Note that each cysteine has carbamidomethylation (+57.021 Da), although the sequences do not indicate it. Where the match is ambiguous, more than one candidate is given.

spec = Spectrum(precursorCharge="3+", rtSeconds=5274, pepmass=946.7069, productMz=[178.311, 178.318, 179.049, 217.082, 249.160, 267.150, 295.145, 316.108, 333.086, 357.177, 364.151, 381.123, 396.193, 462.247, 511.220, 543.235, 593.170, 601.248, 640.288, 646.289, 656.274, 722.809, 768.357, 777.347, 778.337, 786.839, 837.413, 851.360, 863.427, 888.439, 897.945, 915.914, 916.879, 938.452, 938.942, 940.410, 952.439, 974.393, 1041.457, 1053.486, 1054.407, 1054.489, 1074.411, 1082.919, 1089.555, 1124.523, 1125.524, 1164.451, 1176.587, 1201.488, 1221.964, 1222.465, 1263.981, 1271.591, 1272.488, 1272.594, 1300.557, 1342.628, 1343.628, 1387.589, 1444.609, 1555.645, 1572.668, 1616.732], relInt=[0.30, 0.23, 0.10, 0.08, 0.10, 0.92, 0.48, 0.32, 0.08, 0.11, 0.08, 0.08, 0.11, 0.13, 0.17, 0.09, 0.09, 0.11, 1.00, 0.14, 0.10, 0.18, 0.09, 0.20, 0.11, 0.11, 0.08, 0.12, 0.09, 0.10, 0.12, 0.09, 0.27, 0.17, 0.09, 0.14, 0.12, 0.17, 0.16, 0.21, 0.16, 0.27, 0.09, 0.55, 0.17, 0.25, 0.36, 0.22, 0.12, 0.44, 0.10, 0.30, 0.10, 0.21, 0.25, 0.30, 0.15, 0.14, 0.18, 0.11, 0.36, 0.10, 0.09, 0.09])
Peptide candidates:
1. FFTDYGCDMEQGSVCTYHPGAVHC, 0.99
PTMs: only the fixed ones
Formula: C121H168N32O40S4
Calculated mass: 2837.0978 Da
Error: +0.4 ppm
Matched intensity: 65%
Cleavages seen: 20 of 23
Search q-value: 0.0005
Termini: one end was not made by the enzyme
Residues whose order the peaks leave open: G20-V22
Explained peaks:
ion	m/z
y1	179.049
internal TD	217.082
a2	267.150
b2	295.145
y2	316.108
internal GCD	333.086
internal FTD	364.151
internal YGC	381.123
b3	396.193
internal PGAVH	462.247
b4	511.220
y5	543.235
y10^2	601.248
y6	640.288
b5-H2O	656.274
y13^2	722.809
y7	777.347
y14^2	786.839
y15^2	851.360
y16^2	916.879
y8	940.410
y17^2	974.393
y9	1041.457
y18^2	1054.407
y19-NH3^2	1074.411
y19^2	1082.919
y20^2	1164.451
y10	1201.488
y21^2	1221.964
y21^2 13C	1222.465
y22-NH3^2	1263.981
y22^2	1272.488
y11	1300.557
y12	1387.589
y13	1444.609
y14-NH3	1555.645
y14	1572.668

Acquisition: Sample organism: Homo sapiens. Recorded for this sample: method: Orbitrap Fusion Lumos, trypsin digest, EThcD. The digesting enzyme was trypsin. For these spectra the fragmentation method was HCD.